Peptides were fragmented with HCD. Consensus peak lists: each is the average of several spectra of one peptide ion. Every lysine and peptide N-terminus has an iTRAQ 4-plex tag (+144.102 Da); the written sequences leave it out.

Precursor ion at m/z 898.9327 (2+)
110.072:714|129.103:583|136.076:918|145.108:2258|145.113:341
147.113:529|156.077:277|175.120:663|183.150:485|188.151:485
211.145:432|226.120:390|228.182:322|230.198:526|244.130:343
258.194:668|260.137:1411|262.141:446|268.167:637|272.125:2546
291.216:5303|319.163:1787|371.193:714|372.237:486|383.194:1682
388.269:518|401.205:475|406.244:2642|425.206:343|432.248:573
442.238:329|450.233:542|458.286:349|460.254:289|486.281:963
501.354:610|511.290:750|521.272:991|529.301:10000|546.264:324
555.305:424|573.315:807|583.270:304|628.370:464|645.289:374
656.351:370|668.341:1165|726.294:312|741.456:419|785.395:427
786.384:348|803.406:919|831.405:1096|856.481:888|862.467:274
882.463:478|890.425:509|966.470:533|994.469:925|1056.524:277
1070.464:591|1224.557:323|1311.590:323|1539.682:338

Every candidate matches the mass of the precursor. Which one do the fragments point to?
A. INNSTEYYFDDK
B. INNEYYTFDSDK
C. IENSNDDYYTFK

Answer: A (INNSTEYYFDDK). How many b and y ions does each candidate match? 15 for A, 7 for B and 3 for C.

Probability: 0.99
Peak labels: 291.216 (y1) | 406.244 (y2) | 145.108 (tag ion) | 668.341 (y4) | 831.405 (y5) | 521.272 (y3) | 486.281 (b3) | 994.469 (y6) | 803.406 (b6) | 136.076 (imm. Y) | 573.315 (b4) | 258.194 (b1) | 966.470 (b7) | 230.198 (a1) | 890.425 (precursor-NH3^2) | 372.237 (b2) | 785.395 (b6-H2O) | 555.305 (b4-H2O) | 656.351 (b5-H2O) | 458.286 (a3) | 786.384 (b6-NH3) | 1539.682 (y11) | 1224.557 (y8) | 1311.590 (y9)